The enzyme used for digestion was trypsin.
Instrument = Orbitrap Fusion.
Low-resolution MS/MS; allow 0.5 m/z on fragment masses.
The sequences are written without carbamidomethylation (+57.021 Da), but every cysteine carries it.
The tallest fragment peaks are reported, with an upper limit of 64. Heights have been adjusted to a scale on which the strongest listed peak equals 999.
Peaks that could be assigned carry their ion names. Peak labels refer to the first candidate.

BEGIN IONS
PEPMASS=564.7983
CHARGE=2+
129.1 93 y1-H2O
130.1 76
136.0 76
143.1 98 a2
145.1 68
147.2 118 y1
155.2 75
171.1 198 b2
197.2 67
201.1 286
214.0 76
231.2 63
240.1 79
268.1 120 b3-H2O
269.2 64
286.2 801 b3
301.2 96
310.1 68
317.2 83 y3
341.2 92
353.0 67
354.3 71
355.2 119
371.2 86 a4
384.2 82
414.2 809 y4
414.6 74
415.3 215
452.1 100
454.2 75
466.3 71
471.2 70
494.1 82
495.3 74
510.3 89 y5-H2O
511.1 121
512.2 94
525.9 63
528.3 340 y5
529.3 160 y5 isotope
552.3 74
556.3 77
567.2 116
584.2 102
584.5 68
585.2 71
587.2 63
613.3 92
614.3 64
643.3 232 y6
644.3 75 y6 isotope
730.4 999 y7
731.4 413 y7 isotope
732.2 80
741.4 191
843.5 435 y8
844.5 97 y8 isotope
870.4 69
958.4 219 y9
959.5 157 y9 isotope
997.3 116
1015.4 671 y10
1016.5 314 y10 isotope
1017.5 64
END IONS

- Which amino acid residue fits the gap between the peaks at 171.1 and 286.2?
  With a residue mass of 115.0, aspartate (D) matches the gap of 115.1.

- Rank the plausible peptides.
  LGDLSDNPGIK
Probability: 99%
Next best: n/a

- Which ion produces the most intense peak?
  m/z 730.4 corresponds to y7, i.e. the last 7 residues (SDNPGIK), charge 1+.